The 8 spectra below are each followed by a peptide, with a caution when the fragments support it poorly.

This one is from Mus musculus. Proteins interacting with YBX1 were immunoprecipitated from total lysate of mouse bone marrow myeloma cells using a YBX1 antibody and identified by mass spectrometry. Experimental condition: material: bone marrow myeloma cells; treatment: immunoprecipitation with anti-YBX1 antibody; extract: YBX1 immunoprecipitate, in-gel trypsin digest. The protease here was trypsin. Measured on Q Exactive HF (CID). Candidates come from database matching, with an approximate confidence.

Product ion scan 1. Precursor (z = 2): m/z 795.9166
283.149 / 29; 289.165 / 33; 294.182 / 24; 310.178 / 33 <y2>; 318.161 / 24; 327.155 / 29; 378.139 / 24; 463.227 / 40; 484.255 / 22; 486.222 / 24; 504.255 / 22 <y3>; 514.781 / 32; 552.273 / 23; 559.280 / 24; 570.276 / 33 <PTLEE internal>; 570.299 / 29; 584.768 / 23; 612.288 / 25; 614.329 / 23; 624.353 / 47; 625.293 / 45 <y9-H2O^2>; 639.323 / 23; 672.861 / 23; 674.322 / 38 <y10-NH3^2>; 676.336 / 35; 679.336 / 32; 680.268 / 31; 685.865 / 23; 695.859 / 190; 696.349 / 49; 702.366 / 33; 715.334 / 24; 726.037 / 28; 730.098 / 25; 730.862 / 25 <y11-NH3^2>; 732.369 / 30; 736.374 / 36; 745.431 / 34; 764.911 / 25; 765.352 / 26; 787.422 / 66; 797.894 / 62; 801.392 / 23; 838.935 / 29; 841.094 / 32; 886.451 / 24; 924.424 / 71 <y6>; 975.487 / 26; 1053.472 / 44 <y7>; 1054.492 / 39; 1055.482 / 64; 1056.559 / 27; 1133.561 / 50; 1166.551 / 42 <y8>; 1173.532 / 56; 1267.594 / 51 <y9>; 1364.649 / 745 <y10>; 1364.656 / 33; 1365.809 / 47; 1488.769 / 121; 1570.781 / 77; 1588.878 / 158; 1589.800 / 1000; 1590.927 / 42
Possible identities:
#1 IIPTLEEYQH(+57.02)YK (70%)

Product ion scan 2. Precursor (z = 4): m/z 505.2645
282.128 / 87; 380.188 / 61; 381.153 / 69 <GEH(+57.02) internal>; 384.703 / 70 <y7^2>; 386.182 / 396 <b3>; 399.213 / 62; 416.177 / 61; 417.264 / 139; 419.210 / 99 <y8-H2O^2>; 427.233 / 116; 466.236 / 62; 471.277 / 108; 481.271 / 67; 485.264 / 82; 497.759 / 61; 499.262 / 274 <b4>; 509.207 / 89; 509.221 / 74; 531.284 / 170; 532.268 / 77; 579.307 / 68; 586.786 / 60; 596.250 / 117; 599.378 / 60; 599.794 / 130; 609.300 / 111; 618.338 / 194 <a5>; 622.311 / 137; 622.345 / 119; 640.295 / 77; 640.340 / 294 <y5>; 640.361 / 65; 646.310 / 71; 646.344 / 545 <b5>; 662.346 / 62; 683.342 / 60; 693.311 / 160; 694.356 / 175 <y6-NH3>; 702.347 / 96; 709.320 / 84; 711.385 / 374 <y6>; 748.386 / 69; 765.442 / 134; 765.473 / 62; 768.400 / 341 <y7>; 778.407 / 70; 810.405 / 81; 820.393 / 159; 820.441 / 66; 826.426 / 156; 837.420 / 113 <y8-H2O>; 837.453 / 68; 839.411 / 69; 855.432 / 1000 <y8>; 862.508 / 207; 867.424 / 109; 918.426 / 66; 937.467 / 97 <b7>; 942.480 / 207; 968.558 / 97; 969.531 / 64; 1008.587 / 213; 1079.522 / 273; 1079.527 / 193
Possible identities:
#1 TFHIFYQLLSGAGEH(+57.02)LK (55%)
#2 TFHIFYQLLSGAGE(+57.02)HLK (15%)
The peaks do not settle the modification site.

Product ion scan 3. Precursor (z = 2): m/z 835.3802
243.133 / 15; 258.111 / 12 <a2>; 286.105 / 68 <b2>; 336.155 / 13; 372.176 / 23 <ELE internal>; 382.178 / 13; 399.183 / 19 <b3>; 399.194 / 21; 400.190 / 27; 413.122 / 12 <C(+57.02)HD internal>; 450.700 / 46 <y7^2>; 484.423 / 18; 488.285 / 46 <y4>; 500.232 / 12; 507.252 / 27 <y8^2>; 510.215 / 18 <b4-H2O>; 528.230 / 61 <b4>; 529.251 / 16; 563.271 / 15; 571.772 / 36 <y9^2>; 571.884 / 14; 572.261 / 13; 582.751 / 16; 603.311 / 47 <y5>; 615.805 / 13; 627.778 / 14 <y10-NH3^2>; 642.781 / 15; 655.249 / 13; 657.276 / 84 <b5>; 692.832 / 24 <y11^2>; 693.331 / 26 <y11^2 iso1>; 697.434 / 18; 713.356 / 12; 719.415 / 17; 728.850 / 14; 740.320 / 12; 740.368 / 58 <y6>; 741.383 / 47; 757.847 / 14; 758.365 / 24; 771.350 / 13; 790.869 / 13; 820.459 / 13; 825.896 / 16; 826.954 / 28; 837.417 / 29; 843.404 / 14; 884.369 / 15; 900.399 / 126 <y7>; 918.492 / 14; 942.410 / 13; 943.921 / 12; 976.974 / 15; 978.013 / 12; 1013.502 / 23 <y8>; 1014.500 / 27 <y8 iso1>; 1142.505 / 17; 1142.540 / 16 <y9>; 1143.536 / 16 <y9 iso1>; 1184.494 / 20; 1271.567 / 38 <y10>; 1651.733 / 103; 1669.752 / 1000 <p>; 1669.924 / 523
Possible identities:
#1 (+27.99)-QELEEIC(+57.02)HDLEAR (85%)
Modifications: formylation on the N-terminus and carbamidomethylation on C7
Precursor mass error: +2.7 ppm
Residues whose order the peaks leave open: Q1-E2, L10-R13

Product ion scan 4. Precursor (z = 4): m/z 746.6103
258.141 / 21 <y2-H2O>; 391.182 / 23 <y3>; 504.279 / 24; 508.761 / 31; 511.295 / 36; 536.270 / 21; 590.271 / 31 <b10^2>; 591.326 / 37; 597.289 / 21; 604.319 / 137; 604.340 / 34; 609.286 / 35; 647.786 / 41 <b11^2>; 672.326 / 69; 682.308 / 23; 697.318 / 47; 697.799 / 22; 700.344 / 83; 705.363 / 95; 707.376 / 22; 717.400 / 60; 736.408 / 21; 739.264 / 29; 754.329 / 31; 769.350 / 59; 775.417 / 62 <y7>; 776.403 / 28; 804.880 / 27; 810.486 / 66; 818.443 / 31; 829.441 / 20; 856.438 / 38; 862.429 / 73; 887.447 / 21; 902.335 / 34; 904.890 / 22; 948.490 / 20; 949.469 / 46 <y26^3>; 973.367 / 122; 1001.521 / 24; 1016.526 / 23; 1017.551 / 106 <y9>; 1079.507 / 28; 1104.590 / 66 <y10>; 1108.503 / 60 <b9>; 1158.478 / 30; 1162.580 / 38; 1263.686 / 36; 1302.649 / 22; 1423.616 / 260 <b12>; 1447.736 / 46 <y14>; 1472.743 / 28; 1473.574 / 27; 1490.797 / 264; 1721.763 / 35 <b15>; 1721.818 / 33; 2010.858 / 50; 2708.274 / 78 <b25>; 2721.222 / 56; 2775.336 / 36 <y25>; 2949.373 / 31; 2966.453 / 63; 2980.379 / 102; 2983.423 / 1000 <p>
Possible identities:
#1 HAEQERDELADEIANSASGK(+57.02)SALLDEK (75%)

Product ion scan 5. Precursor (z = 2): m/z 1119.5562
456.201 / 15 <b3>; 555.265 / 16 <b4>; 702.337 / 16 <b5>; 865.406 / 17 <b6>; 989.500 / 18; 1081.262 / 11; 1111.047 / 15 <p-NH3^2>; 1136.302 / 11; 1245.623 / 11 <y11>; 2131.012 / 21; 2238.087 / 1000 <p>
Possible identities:
#1 NFH(+57.02)VFYQLLEGGEEETLR (25%)
#2 (+57.02)-NFHVFYQLLEGGEEETLR (15%)
The peaks do not settle the modification site.

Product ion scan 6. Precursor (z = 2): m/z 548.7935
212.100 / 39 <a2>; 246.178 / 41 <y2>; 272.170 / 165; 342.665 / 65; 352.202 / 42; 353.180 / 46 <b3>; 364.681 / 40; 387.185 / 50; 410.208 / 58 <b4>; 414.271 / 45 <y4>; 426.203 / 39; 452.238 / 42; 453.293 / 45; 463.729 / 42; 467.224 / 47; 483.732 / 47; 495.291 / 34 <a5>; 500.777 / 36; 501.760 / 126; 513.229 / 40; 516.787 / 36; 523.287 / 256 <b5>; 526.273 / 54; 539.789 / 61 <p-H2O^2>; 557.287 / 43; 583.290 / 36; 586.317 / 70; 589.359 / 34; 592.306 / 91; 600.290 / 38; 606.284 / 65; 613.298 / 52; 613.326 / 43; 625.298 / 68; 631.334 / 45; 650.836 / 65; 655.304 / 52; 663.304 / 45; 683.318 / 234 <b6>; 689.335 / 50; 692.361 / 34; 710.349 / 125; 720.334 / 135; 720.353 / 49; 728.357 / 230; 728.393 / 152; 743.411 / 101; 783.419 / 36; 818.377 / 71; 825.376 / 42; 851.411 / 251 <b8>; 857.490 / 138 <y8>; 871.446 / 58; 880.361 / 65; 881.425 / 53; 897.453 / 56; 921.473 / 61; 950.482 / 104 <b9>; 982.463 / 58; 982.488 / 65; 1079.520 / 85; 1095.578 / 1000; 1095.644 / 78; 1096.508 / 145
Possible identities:
#1 QE(-18.01)LGIC(+57.02)PAVK (85%)
Modifications: dehydration on E2 and carbamidomethylation on C6
Precursor mass error: -2.0 ppm
Residues whose order the peaks leave open: Q1-E2, P7-A8

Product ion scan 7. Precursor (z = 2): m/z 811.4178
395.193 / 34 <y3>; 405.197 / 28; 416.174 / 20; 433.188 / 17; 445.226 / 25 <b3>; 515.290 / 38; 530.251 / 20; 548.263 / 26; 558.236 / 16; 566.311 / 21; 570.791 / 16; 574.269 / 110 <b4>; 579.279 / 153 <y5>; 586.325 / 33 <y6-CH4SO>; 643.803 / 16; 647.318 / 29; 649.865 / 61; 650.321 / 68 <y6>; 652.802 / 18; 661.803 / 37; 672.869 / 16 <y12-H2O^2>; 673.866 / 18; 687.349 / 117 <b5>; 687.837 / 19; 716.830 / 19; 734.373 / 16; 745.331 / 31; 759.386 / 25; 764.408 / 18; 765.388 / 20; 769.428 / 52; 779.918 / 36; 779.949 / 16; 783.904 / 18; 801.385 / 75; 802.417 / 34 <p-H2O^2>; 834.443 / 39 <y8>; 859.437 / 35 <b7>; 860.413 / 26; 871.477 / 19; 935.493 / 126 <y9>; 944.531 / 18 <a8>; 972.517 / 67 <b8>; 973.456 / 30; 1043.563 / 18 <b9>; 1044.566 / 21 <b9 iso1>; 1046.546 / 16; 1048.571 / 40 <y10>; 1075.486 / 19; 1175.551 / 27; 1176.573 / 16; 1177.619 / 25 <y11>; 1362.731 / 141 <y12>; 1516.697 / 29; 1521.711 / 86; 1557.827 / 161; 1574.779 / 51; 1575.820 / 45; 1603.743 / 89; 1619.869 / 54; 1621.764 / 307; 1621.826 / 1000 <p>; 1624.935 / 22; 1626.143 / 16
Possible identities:
#1 MQK(+57.02)EITALAPSTM(+15.99)K (60%)
#2 (+57.02)-MQKEITALAPSTM(+15.99)K (10%)
The peaks do not settle the modification site.

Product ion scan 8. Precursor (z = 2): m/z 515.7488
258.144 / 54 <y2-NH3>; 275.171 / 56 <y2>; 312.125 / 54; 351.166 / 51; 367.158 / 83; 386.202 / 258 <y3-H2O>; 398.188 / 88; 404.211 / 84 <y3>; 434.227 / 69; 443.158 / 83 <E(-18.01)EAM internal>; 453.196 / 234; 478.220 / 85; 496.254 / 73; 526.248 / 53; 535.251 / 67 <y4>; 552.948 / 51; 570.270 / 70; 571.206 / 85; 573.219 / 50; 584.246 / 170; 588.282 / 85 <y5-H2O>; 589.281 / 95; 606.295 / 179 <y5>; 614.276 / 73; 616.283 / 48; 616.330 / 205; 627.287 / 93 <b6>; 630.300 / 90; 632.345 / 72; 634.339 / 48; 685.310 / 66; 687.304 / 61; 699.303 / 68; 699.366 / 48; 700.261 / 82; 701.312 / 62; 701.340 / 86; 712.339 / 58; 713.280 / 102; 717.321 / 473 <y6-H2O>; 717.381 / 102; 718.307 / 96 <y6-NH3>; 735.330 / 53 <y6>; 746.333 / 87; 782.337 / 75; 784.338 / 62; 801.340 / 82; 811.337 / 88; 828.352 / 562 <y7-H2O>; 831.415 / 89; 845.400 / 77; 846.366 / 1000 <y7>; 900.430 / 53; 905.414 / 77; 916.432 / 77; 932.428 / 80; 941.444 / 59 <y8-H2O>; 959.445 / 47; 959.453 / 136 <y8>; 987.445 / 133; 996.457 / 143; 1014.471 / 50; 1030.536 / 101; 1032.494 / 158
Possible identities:
#1 ALE(-18.01)EAMEQK (55%)
#2 ALEE(-18.01)AMEQK (35%)
The peaks do not settle the modification site.